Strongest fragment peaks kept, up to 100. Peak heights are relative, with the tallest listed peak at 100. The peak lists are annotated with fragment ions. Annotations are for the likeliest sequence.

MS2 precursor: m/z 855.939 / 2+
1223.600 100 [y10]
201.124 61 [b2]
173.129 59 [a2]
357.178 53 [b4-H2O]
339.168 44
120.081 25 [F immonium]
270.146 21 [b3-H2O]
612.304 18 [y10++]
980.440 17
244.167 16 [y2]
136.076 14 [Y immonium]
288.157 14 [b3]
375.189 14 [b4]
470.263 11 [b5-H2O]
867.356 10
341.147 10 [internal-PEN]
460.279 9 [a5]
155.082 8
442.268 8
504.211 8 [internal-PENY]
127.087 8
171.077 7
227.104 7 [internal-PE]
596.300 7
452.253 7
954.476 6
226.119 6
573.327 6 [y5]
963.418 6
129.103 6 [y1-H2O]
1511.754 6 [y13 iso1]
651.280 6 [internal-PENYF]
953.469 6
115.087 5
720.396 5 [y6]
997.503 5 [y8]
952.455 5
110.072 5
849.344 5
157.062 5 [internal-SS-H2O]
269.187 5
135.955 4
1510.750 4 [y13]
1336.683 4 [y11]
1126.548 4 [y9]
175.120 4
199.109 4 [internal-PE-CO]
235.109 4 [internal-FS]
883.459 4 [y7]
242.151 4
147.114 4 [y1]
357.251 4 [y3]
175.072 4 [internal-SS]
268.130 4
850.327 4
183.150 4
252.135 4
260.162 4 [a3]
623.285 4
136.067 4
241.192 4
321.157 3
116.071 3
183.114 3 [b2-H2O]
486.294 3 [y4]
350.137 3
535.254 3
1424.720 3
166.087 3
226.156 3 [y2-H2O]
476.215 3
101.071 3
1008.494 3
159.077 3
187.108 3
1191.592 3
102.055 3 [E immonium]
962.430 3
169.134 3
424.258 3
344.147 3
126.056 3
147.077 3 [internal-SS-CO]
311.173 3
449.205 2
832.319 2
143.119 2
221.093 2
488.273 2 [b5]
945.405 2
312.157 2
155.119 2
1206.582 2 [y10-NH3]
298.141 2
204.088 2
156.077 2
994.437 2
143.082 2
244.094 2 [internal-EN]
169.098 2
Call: SISSIPENYFSELPK
Probability correct: 0.99
Modifications: none
Calculated monoisotopic mass: 1709.8512 Da
Share of listed intensity explained: 65%
Bonds covered: 13 of 14
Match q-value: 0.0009

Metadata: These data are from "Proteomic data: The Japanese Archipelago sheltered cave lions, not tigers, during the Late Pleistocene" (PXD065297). The sample: organism: Panthera tigris; material: bone; setting: modern museum specimen; extract: ammonium bicarbonate extraction, trypsin digestion. Enzymatic digestion was performed using trypsin. Setup: Orbitrap Exploris 480, HCD.